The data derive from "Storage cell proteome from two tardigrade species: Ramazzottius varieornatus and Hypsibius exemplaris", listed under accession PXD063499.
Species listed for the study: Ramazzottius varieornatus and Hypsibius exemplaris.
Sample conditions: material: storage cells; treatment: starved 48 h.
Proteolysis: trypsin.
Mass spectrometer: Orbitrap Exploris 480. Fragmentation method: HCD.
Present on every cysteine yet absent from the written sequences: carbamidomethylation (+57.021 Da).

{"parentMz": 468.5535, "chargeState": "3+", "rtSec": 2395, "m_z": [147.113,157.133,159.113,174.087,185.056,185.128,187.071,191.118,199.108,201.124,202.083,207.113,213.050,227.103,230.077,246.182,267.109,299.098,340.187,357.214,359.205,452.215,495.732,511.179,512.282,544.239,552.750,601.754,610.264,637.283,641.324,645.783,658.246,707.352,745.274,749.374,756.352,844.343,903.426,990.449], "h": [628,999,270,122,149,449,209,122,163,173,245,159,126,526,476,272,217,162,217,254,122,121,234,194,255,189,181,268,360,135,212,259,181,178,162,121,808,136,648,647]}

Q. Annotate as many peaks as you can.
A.
y1: 147.11
y2: 246.18
y4: 512.28
y5: 641.32
y6: 756.35
y7: 903.43
y7++: 452.22
y8: 990.45
y8++: 495.73
y9++: 552.75
y10++: 610.26
y11++: 645.78
b2: 185.13
y3-H2O: 357.21
y9-NH3++: 544.24
y10-NH3++: 601.75
a2: 157.13
int NS-CO: 174.09
int AD: 187.07
int NS: 202.08
int DN: 230.08
int EH: 267.11
int DEHE: 511.18

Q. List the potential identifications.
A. LADNSFDEHEVK, probability 0.99